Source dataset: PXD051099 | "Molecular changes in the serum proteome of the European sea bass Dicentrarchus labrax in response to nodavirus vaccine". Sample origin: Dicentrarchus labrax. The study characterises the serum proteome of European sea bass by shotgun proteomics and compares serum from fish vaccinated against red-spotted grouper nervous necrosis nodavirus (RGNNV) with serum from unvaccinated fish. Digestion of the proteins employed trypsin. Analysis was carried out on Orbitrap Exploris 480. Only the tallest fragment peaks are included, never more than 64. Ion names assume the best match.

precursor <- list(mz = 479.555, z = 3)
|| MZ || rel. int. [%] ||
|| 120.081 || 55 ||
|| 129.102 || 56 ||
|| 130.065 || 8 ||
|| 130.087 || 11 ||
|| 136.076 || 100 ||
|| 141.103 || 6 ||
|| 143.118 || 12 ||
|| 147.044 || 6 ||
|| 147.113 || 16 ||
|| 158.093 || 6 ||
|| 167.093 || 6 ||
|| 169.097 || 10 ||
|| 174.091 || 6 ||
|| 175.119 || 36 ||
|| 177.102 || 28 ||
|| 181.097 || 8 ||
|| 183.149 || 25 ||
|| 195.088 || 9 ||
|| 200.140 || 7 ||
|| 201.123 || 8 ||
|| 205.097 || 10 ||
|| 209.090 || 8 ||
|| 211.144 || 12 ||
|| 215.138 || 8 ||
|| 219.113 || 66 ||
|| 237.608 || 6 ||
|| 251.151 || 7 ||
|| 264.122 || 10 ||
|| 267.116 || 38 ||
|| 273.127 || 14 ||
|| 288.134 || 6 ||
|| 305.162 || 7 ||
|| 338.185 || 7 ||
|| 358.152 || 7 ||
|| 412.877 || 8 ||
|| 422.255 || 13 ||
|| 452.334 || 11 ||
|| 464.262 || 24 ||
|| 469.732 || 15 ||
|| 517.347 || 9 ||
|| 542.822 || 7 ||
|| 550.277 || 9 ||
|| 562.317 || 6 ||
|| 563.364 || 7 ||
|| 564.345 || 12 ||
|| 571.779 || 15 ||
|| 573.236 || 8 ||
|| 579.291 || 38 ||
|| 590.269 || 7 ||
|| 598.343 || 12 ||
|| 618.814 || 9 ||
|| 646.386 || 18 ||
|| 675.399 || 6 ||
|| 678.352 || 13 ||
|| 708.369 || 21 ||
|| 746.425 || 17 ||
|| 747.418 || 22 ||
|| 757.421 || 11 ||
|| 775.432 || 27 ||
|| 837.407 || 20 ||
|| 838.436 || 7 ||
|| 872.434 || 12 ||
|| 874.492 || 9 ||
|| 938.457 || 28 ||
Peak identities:
* 175.119 = y1 +R
* 708.369 = y5
* 837.407 = y6 +E
* 938.457 = y7 +T
* 469.732 = y7²⁺
* 571.779 = y9²⁺ +GF
* 158.093 = y1-NH3
* 267.116 = a2
* 120.081 = Imm-F
* 136.076 = Imm-Y
Proposed sequence: YMGFTEEEFKR - secure
Formula: C65H93N15O20S; Intensity explained: 32%; Bonds covered: 5 of 10; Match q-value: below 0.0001; Species: Dicentrarchus labrax; Order not shown by the fragments: Y1-M2, G3-F4, E7-K10